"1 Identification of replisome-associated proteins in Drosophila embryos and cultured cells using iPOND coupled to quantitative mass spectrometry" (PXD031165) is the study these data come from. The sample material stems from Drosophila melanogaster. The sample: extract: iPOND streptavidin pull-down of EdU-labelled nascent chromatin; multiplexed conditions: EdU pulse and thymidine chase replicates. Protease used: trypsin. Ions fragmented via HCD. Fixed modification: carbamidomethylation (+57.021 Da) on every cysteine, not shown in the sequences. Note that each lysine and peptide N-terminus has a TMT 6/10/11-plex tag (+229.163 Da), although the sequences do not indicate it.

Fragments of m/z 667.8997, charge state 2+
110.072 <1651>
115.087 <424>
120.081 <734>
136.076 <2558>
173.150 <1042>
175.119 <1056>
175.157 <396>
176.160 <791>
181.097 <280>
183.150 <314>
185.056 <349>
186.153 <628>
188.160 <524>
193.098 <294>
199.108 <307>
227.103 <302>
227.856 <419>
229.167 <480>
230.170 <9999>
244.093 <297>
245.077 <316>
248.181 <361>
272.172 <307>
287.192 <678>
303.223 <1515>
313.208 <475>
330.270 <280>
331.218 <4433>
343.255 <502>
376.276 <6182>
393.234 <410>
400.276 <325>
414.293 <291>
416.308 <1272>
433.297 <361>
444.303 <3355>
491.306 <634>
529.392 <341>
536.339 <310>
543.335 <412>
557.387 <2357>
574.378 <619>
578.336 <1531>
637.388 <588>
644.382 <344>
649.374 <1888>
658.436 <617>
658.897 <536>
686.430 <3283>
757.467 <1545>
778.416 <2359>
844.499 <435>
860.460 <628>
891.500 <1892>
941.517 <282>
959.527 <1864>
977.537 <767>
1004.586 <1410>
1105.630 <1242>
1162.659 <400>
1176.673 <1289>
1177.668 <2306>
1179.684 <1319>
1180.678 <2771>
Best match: TILEASDK (almost certain, 99%)
Modifications: only the fixed ones; Formula: C53[13C]8H105N11[15N]2O19; Monoisotopic mass: 1333.7859 Da; Mass error: -0.8 ppm; Intensity explained: 61%; Bond coverage: 7 of 7; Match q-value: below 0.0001; Species: Drosophila melanogaster; Neutral mass: 1333.785 Da; Stretches of unproven order: none
Fragment ions: 230.170 -> tag ion | 303.223 -> a_1 | 331.218 -> b_1 | 376.276 -> y_1 | 416.308 -> a_2 | 444.303 -> b_2 | 491.306 -> y_2 | 529.392 -> a_3 | 557.387 -> b_3 | 578.336 -> y_3 | 649.374 -> y_4 | 658.436 -> a_4 | 658.897 -> p-18(2+) | 686.430 -> b_4 | 757.467 -> b_5 | 778.416 -> y_5 | 844.499 -> b_6 | 891.500 -> y_6 | 941.517 -> b_7-18 | 959.527 -> b_7 | 1004.586 -> y_7